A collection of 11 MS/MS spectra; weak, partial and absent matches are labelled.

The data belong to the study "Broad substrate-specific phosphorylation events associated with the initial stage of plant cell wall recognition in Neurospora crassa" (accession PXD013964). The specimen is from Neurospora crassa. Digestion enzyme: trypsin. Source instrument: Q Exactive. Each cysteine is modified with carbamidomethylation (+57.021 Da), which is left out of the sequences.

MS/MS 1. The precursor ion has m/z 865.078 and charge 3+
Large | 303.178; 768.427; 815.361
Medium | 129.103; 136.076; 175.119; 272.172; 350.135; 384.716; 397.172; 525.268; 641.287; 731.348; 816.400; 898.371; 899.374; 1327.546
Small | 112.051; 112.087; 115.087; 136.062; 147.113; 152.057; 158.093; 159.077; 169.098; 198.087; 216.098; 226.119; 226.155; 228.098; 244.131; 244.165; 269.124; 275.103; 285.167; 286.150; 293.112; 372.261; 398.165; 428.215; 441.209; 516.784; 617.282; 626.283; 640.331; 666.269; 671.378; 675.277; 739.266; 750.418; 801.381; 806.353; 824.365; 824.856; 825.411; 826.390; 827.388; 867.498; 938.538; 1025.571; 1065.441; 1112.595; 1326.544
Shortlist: no reliable match

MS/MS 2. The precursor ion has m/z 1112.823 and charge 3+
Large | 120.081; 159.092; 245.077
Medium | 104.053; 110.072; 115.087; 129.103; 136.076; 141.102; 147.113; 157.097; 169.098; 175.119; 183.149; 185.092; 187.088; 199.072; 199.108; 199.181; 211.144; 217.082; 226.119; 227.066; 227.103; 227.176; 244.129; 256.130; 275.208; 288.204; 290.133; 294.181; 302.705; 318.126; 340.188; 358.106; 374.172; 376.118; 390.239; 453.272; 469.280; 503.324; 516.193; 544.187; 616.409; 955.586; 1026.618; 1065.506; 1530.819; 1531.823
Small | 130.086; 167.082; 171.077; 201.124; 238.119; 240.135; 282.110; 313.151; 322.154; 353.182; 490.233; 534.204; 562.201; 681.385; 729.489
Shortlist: unknown

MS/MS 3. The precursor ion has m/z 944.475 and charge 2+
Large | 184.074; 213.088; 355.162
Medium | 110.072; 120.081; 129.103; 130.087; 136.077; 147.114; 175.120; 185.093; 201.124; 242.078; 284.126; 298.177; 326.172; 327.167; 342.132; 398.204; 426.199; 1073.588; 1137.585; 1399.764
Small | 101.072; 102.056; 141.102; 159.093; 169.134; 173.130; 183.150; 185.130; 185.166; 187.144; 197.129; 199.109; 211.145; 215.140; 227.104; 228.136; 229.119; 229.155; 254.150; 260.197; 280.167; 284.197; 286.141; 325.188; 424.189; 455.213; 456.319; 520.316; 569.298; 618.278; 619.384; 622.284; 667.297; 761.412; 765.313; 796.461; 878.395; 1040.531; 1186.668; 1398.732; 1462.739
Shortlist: none found

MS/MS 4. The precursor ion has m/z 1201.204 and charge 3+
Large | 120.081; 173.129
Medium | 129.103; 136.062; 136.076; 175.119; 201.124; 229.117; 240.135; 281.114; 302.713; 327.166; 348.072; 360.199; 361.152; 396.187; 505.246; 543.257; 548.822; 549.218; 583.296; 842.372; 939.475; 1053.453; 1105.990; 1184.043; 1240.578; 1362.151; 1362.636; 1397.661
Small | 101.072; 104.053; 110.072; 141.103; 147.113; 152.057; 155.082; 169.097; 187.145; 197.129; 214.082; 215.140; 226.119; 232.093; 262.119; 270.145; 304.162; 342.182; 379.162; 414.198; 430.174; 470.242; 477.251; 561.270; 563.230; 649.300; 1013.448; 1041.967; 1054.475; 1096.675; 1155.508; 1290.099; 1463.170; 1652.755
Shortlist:
1. SISGSFMAGSVLGVGAGGGVEGEEAGGEDAERPGS(ph)GGAR (confidence 0.90)
Theoretical neutral mass: 3600.5788 Da; Cleavages seen: 3 of 38; Source protein: Vacuolar protein sorting-associated protein 17 (NCU07020, Q7S9B5); Location: 592-630
Assignments: imm. F at 120.081, a2 at 173.129, y27-H3PO4++ at 1184.043, b2 at 201.124, y25-H3PO4++ at 1105.990, y1 at 175.119, y13-H3PO4 at 1240.578, y7-H3PO4 at 583.296, y4 at 360.199, y31-H3PO4++ at 1362.151, y10-H3PO4 at 939.475, y32-H3PO4++ at 1397.661, b4-H2O at 327.166, y18-H3PO4++ at 842.372, VE internal at 229.117, b5-H2O at 414.198, PG internal at 155.082, imm. M at 104.053, b6-H2O at 561.270, y23-H3PO4++ at 1041.967, SGS internal at 232.093, y14-H3PO4++ at 649.300, SGSF internal at 379.162, y10-H3PO4++ at 470.242, y29-H3PO4++ at 1290.099, SGS-H2O internal at 214.082, y26-H3PO4++ at 1155.508, y33-H3PO4++ at 1463.170, b3-H2O at 270.145, y22-H3PO4++ at 1013.448

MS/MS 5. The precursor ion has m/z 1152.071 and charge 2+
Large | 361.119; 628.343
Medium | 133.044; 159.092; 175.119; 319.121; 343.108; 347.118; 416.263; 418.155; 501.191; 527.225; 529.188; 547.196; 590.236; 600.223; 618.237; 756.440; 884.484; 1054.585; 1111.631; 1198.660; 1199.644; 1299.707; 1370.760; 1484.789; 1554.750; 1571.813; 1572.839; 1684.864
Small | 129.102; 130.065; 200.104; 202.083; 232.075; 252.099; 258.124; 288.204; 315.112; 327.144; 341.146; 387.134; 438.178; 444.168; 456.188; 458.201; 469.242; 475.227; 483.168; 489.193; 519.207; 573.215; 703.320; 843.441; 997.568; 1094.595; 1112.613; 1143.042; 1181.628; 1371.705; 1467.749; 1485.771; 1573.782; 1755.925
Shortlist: unassigned

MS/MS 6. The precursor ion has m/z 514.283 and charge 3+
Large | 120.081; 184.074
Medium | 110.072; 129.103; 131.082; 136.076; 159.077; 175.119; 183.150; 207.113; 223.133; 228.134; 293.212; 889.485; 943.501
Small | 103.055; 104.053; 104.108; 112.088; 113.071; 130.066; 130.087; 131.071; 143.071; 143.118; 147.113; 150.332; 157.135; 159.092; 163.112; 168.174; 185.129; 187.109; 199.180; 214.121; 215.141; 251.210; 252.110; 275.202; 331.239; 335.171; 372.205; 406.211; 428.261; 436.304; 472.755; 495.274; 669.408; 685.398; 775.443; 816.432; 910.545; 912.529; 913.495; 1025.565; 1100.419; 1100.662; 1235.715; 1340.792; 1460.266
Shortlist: none found

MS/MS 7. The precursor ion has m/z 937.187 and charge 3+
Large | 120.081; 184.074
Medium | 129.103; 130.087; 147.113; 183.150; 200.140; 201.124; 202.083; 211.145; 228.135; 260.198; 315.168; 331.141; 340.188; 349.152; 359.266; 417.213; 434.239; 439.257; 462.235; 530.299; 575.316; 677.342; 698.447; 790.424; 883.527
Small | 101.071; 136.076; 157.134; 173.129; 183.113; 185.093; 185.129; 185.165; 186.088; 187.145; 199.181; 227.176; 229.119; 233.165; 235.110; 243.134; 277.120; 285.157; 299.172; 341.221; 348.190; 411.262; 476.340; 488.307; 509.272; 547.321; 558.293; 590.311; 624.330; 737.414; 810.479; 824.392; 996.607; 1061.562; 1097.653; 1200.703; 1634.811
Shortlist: no peptide assigned

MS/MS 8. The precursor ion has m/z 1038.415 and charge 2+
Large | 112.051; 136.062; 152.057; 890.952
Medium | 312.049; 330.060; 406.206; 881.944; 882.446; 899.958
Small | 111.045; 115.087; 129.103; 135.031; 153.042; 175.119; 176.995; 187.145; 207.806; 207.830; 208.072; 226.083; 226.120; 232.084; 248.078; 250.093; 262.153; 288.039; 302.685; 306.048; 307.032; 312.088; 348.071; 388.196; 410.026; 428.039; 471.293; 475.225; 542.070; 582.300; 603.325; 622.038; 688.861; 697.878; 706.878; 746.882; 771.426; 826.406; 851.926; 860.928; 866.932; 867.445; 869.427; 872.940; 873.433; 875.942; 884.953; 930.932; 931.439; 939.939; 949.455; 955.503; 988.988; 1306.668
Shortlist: unknown

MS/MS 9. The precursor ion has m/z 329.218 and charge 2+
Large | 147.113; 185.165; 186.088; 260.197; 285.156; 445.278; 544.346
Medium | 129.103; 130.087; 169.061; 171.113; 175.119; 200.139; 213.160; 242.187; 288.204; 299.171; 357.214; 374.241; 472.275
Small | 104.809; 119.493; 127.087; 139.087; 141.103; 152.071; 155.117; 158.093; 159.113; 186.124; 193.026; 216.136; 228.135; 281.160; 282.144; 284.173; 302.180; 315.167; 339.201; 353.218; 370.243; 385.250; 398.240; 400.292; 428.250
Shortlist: not identified

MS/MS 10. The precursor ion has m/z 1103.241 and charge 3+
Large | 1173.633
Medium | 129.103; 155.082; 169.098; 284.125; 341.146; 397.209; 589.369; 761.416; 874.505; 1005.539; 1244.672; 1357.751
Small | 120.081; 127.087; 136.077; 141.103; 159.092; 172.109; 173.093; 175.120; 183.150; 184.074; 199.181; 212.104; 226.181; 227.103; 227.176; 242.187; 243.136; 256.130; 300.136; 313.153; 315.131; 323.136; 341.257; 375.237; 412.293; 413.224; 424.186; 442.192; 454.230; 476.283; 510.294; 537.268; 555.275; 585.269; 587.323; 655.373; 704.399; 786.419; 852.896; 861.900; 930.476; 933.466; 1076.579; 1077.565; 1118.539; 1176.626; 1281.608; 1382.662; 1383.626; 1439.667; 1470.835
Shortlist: unidentified

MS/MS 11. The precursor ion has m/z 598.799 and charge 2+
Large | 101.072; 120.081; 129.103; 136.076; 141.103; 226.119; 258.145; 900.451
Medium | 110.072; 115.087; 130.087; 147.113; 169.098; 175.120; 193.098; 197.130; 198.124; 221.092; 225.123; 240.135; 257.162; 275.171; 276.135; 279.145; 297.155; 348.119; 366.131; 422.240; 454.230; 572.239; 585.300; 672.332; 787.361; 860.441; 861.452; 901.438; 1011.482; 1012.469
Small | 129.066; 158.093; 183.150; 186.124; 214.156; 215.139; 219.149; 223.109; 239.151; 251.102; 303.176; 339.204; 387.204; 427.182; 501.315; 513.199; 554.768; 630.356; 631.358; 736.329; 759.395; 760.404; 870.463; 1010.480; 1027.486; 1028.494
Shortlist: not identified